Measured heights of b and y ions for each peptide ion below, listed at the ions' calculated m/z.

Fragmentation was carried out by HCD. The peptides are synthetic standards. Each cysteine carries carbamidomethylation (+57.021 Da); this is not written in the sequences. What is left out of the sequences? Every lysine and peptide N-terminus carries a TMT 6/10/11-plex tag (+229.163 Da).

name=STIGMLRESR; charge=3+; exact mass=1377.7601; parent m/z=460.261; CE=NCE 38
175.119 (78) [y(1)]
262.151 (100) [y(2)]
317.202 (19) [b(1)]
330.693 (7) [y(5) 2+]
391.194 (30) [y(3)]
396.213 (5) [y(6) 2+]
418.250 (92) [b(2)]
424.724 (9) [y(7) 2+]
481.266 (11) [y(8) 2+]
494.794 (28) [b(7) 2+]
531.790 (24) [y(9) 2+]
547.295 (4) [y(4)]
559.315 (33) [b(8) 2+]
588.355 (94) [b(4)]
602.831 (23) [b(9) 2+]
719.396 (35) [b(5)]

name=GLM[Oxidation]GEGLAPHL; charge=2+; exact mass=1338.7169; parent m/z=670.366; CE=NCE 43
269.161 (100) [y(2)]
287.192 (15) [b(1)]
366.214 (47) [y(3)]
400.276 (27) [b(2)]
437.251 (4) [y(4)]
547.311 (12) [b(3)]
604.333 (5) [b(4)]
733.375 (7) [b(5)]
790.397 (33) [b(6)]
903.481 (11) [b(7)]
974.518 (7) [b(8)]

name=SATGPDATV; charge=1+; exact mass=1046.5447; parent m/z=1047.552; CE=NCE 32
317.202 (23) [b(1)]
388.239 (38) [b(2)]
489.287 (49) [b(3)]
502.251 (5) [y(5)]
546.308 (37) [b(4)]
559.272 (3) [y(6)]
643.361 (2) [b(5)]
731.357 (2) [y(8)]
758.388 (100) [b(6)]
829.425 (31) [b(7)]
930.473 (22) [b(8)]